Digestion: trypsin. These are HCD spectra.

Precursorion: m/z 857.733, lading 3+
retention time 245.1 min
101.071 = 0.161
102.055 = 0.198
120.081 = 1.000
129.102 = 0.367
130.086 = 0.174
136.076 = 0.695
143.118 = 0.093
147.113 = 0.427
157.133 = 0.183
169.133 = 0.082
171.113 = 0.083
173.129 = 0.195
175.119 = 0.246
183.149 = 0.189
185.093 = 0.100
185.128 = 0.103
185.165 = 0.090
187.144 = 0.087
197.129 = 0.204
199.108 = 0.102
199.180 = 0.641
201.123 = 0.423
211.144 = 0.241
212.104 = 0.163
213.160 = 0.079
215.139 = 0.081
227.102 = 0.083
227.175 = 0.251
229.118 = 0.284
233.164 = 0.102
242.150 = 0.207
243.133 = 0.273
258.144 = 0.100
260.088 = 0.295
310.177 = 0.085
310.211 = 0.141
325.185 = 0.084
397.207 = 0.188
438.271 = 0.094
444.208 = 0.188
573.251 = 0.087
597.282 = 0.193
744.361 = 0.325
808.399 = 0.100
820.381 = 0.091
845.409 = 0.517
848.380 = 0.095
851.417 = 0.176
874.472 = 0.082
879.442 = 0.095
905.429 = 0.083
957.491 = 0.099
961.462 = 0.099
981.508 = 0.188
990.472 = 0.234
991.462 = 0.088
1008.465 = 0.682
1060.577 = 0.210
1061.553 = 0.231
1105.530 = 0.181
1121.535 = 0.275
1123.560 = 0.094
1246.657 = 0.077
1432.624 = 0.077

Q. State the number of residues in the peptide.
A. The peptide is 23 residues long.

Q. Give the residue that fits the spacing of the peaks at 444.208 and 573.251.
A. Observed 129.043, residue mass 129.043, matched to glutamate (E).

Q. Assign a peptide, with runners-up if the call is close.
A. SGDLAEQFLDDSTALYTFAESYK - 99%

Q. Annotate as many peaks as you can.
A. Q immonium 101.071, E immonium 102.055, F immonium 120.081, y1-H2O 129.102, y1-NH3 130.086, Y immonium 136.076, y1 147.113, int LA-CO 157.133, int LA 185.128, y3++ 199.108, int DL-CO 201.123, int DL 229.118, b3 260.088, y2 310.177, y3 397.207, b5 444.208, b6 573.251, y5 597.282, y6 744.361, a8 820.381, y7 845.409, b8 848.380, b9 961.462, y17-NH3++ 991.462, y8 1008.465, b14-H2O 1432.624

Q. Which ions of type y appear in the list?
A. y1, y2, y3, y5, y6, y7 and y8.